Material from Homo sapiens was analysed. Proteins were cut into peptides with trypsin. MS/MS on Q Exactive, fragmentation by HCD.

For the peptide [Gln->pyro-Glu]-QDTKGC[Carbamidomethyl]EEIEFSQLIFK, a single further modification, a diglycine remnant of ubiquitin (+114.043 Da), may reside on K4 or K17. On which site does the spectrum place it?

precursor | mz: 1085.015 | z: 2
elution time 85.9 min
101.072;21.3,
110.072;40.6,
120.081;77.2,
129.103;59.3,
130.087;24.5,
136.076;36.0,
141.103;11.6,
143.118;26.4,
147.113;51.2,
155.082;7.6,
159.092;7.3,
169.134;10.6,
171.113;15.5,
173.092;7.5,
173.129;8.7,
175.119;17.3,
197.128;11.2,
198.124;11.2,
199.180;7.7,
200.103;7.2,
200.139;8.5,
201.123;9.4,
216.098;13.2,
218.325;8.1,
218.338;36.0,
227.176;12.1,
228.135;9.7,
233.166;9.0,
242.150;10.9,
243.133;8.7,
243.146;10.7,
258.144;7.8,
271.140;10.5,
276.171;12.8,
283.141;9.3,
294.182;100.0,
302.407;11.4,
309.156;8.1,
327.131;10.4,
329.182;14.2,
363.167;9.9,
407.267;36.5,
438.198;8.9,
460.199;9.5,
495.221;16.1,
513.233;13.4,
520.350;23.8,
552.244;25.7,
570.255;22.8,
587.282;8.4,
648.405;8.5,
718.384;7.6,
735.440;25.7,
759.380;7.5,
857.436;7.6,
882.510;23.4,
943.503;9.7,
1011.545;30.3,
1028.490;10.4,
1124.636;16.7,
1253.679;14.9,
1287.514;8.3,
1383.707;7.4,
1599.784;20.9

The site turns out to be K4: [Gln->pyro-Glu]-QDTK[GG]GC[Carbamidomethyl]EEIEFSQLIFK. The ion evidence from y1 at 147.113, y2 at 294.182 and y3 at 407.267 matches a modified K4 and not a modification on K17.

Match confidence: firm
Fragment matches: 294.182: y2; 120.081: immonium F; 129.103: y1-H2O; 147.113: y1; 407.267: y3; 1011.545: y8; 552.244: b4-H2O; 735.440: y6; 130.087: y1-NH3; 520.350: y4; 882.510: y7; 570.255: b4; 101.072: immonium Q; 1599.784: y13; 1124.636: y9; 1253.679: y10; 329.182: internal SQL; 216.098: internal SQ; 276.171: y2-H2O; 227.176: internal LI; 242.150: internal QL; 363.167: internal FSQ; 460.199: internal K[GG]GC[Carbamidomethyl]; 243.133: internal EI; 648.405: y5; 1287.514: b10; 199.180: internal LI-CO